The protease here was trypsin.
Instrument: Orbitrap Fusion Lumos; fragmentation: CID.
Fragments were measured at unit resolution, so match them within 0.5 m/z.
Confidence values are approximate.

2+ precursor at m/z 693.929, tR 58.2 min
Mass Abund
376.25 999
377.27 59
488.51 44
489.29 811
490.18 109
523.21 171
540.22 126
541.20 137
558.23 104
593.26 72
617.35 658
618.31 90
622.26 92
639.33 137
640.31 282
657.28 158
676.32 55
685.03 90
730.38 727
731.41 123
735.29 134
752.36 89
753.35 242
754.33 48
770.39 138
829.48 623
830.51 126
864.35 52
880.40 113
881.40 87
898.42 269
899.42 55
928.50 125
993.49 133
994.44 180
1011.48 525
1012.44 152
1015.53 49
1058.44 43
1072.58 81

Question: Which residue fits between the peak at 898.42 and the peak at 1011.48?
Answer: A difference of 113.06 is observed; it matches leucine or isoleucine (L/I), residue mass 113.08.

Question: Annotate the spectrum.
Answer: y1 +K[TMT6plex] (376.25) | y2 +L (489.29) | y3 +Q (617.35) | y4 +L (730.38) | y5 +V (829.48) | y6 +V (928.50) | y7 +S (1015.53) | y8 +G (1072.58) | y9(2+) +L (593.26) | b6 (558.23) | b7 +V (657.28) | b8 +L (770.39) | b9 +Q (898.42) | b10 +L (1011.48) | b6-H2O (540.22) | b6-NH3 (541.20) | b7-H2O (639.33) | b7-NH3 (640.31) | b8-H2O (752.36) | b8-NH3 (753.35) | b9-H2O (880.40) | b10-H2O (993.49) | b10-NH3 (994.44) | prec-H2O(2+) (685.03) | y1 M+1 (377.27) | y2 M+1 (490.18) | y3 M+1 (618.31) | y4 M+1 (731.41) | b8-NH3 M+1 (754.33) | y5 M+1 (830.51) | b9 M+1 (899.42) | b10 M+1 (1012.44)

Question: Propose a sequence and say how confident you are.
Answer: SNLGSVVLQLK[TMT6plex]
Reliability: 99%

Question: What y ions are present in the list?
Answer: y1, y2, y3, y4, y5, y6, y7, y8 and y9.

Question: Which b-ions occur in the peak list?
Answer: b6, b7, b8, b9 and b10.